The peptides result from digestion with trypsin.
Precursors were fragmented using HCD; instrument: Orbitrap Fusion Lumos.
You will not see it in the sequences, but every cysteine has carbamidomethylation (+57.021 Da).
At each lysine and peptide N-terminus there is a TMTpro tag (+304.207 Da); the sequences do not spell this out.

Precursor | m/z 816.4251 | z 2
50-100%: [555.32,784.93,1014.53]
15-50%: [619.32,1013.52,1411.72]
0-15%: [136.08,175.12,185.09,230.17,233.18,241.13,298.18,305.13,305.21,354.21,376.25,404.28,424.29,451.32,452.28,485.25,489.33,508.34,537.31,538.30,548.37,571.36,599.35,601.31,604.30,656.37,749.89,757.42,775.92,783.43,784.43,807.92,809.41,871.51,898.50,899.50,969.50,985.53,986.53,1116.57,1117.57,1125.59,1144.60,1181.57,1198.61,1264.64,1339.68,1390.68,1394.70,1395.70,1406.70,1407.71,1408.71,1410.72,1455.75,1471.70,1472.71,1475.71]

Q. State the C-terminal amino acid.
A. Arginine, symbol R.

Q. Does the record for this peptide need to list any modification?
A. Yes, it bears oxidation on M10.

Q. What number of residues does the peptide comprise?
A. Number of residues: 11.

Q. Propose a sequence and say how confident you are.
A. FFGEIDPSLM[+15.9949]R
How sure: 99%

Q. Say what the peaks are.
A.
| m/z | ion |
|---|---|
| 175.12 | y1 |
| 619.32 | y5 |
| 452.28 | b1 |
| 599.35 | b2 |
| 656.37 | b3 |
| 898.50 | b5 |
| 1013.52 | b6 |
| 305.13 | y2-NH3 |
| 555.32 | y5-CH4SO |
| 601.31 | y5-H2O |
| 783.43 | y7-CH4SO |
| 969.50 | y9-CH4SO |
| 1116.57 | y10-CH4SO |
| 424.29 | a1 |
| 571.36 | a2 |
| 985.53 | a6 |
| 784.43 | precursor-CH4SO²⁺ |
| 298.18 | PSL internal |
| 305.21 | whole tag |
| 899.50 | b5 M+1 |